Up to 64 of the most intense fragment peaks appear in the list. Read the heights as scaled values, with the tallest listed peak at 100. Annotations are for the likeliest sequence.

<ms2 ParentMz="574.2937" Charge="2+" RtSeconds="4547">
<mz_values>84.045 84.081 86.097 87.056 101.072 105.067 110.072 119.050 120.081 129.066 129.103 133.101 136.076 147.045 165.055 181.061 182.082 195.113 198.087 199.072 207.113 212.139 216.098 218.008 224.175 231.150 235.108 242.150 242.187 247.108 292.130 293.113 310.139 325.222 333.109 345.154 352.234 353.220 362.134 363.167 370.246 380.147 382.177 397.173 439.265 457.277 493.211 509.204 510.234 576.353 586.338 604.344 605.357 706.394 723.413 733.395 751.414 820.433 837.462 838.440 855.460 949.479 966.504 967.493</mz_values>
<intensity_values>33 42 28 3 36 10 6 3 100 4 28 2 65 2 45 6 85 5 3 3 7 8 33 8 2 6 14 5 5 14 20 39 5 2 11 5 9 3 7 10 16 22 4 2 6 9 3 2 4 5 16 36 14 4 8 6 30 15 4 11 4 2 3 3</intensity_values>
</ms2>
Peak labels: 84.045 immonium Q-NH3; 84.081 immonium K-NH3; 86.097 immonium L/I; 101.072 immonium Q; 120.081 immonium F; 136.076 immonium Y; 182.082 y_1; 198.087 int QS-H2O; 207.113 int SF-CO; 216.098 int QS; 224.175 b_2-H2O; 235.108 int SF; 242.150 int LQ; 242.187 b_2; 292.130 y_2-H2O; 293.113 y_2-NH3; 310.139 y_2; 345.154 int QSF-H2O; 352.234 b_3-H2O; 353.220 b_3-NH3; 363.167 int QSF; 370.246 b_3; 380.147 y_3-NH3; 382.177 int SFF; 397.173 y_3; 439.265 b_4-H2O; 457.277 b_4; 510.234 int QSFF; 576.353 a_5; 586.338 b_5-H2O; 604.344 b_5; 733.395 b_6-H2O; 751.414 b_6; 820.433 b_7-H2O; 838.440 b_7; 949.479 b_8-NH3; 966.504 b_8
Suggested sequence: KLQSFFSQY
How sure: secure
PTMs: none
Elemental formula: C55H78N12O15
Calculated mass: 1146.5710 Da
Mass error: +1.6 ppm
Backbone bonds with an ion: 7 of 8
Protein match: Serine/threonine-protein kinase ATR (ATR, Q13535)
Protein positions: 921-929
Organism: Homo sapiens
Observed mass: 1146.573 Da
Residues the ladder does not order: K1-L2

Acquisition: Sample origin: Homo sapiens. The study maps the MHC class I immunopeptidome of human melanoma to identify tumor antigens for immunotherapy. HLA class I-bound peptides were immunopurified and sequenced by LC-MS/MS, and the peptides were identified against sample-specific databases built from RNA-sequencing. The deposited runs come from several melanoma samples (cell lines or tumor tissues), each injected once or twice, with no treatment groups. Conditions of this sample: extract: MHC class I immunoprecipitated peptides. No protease step here; the peptides were measured undigested. Measured on orbitrap.